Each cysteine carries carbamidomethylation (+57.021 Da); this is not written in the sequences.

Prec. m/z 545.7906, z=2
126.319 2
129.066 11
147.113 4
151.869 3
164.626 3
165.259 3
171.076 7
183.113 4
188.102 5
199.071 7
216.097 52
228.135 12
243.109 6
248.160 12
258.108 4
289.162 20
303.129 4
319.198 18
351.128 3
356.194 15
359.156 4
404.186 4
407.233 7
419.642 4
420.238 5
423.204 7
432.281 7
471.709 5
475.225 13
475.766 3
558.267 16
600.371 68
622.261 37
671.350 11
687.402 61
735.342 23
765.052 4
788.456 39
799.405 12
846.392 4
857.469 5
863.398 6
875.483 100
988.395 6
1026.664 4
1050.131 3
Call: TNSTSPALATK, near certain, 99%
Molecular formula: C45H79N13O18 | Theoretical neutral mass: 1089.5666 Da | Matched intensity: 58% | Cleavages seen: 8 of 10 | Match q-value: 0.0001 | Source protein: Mitochondrial assembly of ribosomal large subunit protein 1 (LOC113501098, A0A7E5WB71) | Location: 45-55 | Protein's organism: Trichoplusia ni | Stretches of unproven order: T1-N2, P6-A7
Fragment matches: y1 (147.113), a2 (188.102), b2-NH3 (199.071), b2 (216.097), y2 (248.160), b3 (303.129), y3 (319.198), y4 (432.281), y6 (600.371), y7 (687.402), y8 (788.456), y9-H2O (857.469), y9 (875.483)

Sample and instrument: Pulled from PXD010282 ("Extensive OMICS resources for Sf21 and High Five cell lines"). The study's record names Spodoptera frugiperda and Trichoplusia ni. Sample conditions: strain: High Five; material: cells; extract: tryptic peptides, high pH reversed-phase prefractionated; method: MaxQuant Andromeda peak list, HCD FTMS. Digest: trypsin. Fragments with a clear isotope pattern were recalculated as singly charged ions.